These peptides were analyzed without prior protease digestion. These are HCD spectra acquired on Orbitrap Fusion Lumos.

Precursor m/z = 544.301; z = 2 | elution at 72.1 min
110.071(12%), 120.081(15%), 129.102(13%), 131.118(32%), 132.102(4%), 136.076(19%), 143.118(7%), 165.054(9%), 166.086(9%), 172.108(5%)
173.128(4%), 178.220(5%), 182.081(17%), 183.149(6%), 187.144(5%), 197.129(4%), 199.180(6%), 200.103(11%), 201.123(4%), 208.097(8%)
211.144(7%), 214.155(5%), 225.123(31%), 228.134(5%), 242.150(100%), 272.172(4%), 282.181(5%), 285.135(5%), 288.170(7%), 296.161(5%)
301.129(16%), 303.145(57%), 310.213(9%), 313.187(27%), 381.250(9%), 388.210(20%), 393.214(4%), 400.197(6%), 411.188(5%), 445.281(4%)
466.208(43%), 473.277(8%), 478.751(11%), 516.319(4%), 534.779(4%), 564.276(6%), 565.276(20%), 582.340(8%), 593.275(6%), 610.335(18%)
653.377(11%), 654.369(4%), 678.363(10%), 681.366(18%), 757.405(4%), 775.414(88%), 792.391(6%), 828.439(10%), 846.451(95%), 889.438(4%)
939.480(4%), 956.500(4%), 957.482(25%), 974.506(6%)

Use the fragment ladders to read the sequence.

Precursor m/z = 544.301, charge = 2+, neutral mass = 1086.587 Da.

y-ion series, C-terminus onward, starting at 19.018 (water plus a proton):
y1 166.086: +147.068 = F
y2 303.145: +137.059 = H
y3 466.208: +163.063 = Y
y4 565.276: +99.068 = V
y5 678.363: +113.087 = L/I
y6 775.414: +97.051 = P
y7 846.451: +71.037 = A
y8 974.506: +128.055 = Q
Between the last y ion and the whole peptide (MH+): 113.09 = L/I

The b-ion series, read from the N-terminus, with a start of 1.007 (one proton):
b2 242.150: +241.143 = a gap that may be L/I + Q (this step gives no order)
b3 313.187: +71.037 = A

The spectrum is assigned to IQAPLVYHF, calculated mass 1086.586 Da. The mass differences alone cannot distinguish L from I.

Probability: 99%
Marked peaks: b2 242.150, y7 846.451, y6 775.414, y2 303.145, y3 466.208, b2-NH3 225.123, b3 313.187, y8-NH3 957.482, y6++ 388.210, y4 565.276, imm(Y) 136.076, int(PLVYH) 610.335, int(YH) 301.129, imm(F) 120.081, imm(H) 110.071, int(QA) 200.103, y5 678.363, int(APLV) 381.250, y1 166.086, int(PLV) 310.213, int(PLVY) 473.277, int(PL) 211.144, y8 974.506, int(VYH) 400.197, int(PL-CO) 183.149, y2-H2O 285.135, a2 214.155, int(QA-CO) 172.108, int(APL) 282.181, b3-NH3 296.161, b4-NH3 393.214